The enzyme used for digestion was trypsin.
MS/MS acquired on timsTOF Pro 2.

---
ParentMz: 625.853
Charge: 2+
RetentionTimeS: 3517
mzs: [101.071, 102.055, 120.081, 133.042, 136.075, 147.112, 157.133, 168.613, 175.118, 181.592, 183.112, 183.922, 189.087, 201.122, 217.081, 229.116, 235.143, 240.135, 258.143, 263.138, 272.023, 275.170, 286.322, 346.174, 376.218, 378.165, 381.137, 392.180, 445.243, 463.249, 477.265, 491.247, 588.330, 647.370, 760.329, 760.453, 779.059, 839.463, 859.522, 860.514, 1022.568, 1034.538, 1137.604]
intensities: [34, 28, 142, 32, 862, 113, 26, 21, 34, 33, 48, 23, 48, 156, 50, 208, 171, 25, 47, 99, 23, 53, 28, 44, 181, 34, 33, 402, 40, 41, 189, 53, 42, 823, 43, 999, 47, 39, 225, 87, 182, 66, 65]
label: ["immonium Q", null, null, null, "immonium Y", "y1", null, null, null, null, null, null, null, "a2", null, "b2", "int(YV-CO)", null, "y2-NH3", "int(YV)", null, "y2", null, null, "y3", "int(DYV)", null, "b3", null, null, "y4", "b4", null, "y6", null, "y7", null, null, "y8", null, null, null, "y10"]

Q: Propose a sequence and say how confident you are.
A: LDYVLGLTTQK [0.99]

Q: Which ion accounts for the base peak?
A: m/z 760.453 is due to y7, that is, the last 7 residues (LGLTTQK), charge 1+.

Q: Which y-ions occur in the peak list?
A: y1, y2, y3, y4, y6, y7, y8 and y10.

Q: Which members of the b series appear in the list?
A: b2, b3 and b4.